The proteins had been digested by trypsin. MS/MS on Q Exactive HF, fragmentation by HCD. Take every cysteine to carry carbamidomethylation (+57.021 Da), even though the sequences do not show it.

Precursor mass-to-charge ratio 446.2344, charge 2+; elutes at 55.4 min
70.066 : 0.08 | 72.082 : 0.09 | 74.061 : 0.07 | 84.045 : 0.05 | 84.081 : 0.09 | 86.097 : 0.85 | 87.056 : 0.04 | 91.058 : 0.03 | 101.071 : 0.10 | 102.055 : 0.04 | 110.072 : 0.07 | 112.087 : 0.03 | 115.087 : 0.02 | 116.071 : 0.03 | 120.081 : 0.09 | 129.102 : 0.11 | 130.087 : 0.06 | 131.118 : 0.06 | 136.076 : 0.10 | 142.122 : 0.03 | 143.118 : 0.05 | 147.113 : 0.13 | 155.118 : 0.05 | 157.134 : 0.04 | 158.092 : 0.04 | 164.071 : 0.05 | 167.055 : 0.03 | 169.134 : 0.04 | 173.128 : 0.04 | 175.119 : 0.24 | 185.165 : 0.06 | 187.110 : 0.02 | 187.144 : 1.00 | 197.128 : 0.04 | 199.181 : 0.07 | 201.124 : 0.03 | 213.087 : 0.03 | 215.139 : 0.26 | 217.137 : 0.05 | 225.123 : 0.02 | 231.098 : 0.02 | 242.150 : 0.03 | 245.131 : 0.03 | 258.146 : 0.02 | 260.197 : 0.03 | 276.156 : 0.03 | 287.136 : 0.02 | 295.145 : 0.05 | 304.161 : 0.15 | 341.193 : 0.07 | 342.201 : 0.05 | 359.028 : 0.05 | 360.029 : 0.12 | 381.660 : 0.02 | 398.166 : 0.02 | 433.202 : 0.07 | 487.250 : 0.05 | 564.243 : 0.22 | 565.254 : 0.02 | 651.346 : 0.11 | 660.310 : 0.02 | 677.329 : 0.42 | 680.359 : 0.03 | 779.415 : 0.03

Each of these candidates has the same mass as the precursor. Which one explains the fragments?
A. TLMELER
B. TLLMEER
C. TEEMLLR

Answer B: TLLMEER. In terms of matched b and y ions, the counts are 4 for A, 6 for B and 2 for C.

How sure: high, 99%
Peak labels: y1 175.119, y2 304.161, y3 433.202, y4 564.243, y5 677.329, b2 215.139, y1-NH3 158.092, y2-NH3 287.136, b2-H2O 197.128, a1 74.061, a2 187.144, int. LM-CO 217.137, int. LM 245.131, immonium E-H2O 84.045, immonium L/I 86.097, immonium E 102.055, immonium R-NH3 112.087